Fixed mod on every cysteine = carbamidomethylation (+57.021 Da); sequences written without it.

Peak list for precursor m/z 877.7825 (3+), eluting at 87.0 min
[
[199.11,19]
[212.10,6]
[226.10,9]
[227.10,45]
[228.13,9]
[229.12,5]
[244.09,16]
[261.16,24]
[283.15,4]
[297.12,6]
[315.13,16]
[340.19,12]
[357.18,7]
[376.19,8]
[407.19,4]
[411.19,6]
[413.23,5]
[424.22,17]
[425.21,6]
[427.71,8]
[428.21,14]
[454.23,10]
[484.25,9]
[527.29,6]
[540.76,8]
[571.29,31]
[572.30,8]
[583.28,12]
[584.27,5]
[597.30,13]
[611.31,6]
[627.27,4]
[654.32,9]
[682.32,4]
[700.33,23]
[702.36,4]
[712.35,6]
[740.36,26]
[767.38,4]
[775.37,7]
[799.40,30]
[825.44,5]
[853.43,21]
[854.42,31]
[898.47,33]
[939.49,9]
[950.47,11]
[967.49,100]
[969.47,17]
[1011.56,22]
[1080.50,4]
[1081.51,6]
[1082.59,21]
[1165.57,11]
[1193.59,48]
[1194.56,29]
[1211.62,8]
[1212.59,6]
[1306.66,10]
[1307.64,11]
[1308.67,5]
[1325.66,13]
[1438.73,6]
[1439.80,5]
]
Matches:
1. LPERDEINPEINEALVVEFYNK | 99%
Mods: none | Formula: C118H183N29O39 | Calculated monoisotopic mass: 2630.3228 Da | Mass error: +1.1 ppm | Cleavages seen: 16 of 21 | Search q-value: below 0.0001 | Source protein: Small ribosomal subunit protein uS4 (rpsD, P66565) | Taxon: Streptococcus pneumoniae | Precursor neutral mass: 2630.326 Da
Explained peaks:
[
[199.11,19] ?
[212.10,6] internal-NP
[226.10,9] ?
[227.10,45] internal-PE
[228.13,9] internal-IN
[229.12,5] internal-VE
[244.09,16] ?
[261.16,24] y2
[283.15,4] ?
[297.12,6] ?
[315.13,16] internal-NEA
[340.19,12] b3
[357.18,7] internal-EIN
[376.19,8] internal-VEF
[407.19,4] y3-NH3
[411.19,6] ?
[413.23,5] ?
[424.22,17] y3
[425.21,6] ?
[427.71,8] ?
[428.21,14] internal-INEA
[454.23,10] internal-EINP
[484.25,9] b8++
[527.29,6] ?
[540.76,8] ?
[571.29,31] y4
[572.30,8] ?
[583.28,12] ?
[584.27,5] ?
[597.30,13] b10++
[611.31,6] b5
[627.27,4] internal-PERDE
[654.32,9] ?
[682.32,4] y5-H2O
[700.33,23] y5
[702.36,4] b12-NH3++
[712.35,6] ?
[740.36,26] b6
[767.38,4] ?
[775.37,7] b13++
[799.40,30] y6
[825.44,5] a7
[853.43,21] b7
[854.42,31] ?
[898.47,33] y7
[939.49,9] a8
[950.47,11] b8-NH3
[967.49,100] b8
[969.47,17] ?
[1011.56,22] y8
[1080.50,4] ?
[1081.51,6] ?
[1082.59,21] y9
[1165.57,11] ?
[1193.59,48] b10
[1194.56,29] ?
[1211.62,8] y10
[1212.59,6] ?
[1306.66,10] b11
[1307.64,11] ?
[1308.67,5] y11-NH3
[1325.66,13] y11
[1438.73,6] ?
[1439.80,5] ?
]

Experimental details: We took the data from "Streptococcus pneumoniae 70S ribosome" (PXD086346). Organism of origin: Streptococcus pneumoniae TIGR4. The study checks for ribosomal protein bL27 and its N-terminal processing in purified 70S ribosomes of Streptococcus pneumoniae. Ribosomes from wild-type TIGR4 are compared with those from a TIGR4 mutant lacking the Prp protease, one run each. Conditions of this sample: strain: TIGR4; material: purified 70S ribosome; genotype: wild type; extract: in-gel trypsin digest, three gel slices. Digest: trypsin. Mass spectrometer used: Q Exactive HF.